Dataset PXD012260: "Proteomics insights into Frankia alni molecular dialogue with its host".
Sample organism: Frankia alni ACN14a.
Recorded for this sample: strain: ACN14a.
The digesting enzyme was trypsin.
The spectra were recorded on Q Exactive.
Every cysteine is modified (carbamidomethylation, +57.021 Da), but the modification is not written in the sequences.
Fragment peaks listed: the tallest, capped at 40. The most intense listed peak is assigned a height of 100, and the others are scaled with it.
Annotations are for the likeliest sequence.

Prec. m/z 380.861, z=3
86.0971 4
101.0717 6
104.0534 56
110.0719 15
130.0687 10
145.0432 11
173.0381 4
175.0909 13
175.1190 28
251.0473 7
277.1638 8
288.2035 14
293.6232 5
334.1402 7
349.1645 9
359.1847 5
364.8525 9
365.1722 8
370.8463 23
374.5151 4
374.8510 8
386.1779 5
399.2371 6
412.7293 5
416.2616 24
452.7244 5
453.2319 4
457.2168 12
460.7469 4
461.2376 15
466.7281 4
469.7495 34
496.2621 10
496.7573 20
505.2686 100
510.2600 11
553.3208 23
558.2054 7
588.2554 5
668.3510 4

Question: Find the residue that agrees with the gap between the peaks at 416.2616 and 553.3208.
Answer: Observed difference: 137.0592. Matching residue: histidine (H). Residue mass: 137.0589.

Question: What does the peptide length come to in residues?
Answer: Peptide length = 9 residues.

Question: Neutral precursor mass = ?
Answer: The neutral mass is 1139.561 Da, from (m/z − 1.00728) × 3.

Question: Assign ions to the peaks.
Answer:
  86.0971 Imm-L/I
  101.0717 Imm-Q
  104.0534 Imm-M
  110.0719 Imm-H
  175.0909 a2
  175.1190 y1
  277.1638 y4++
  288.2035 y2
  386.1779 internal NRD
  399.2371 y3-NH3
  412.7293 y6++
  416.2616 y3
  457.2168 internal ANRD
  460.7469 y7-H2O++
  461.2376 y7-NH3++
  469.7495 y7++
  496.2621 y8-H2O++
  496.7573 y8-NH3++
  505.2686 y8++
  553.3208 y4
  588.2554 b5
  668.3510 y5

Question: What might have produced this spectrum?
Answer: {"MANRDHQIR": "almost certain, 99%"}

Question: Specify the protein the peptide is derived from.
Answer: Ribonuclease J (rnj, Q0RDU7), residues 321 to 329.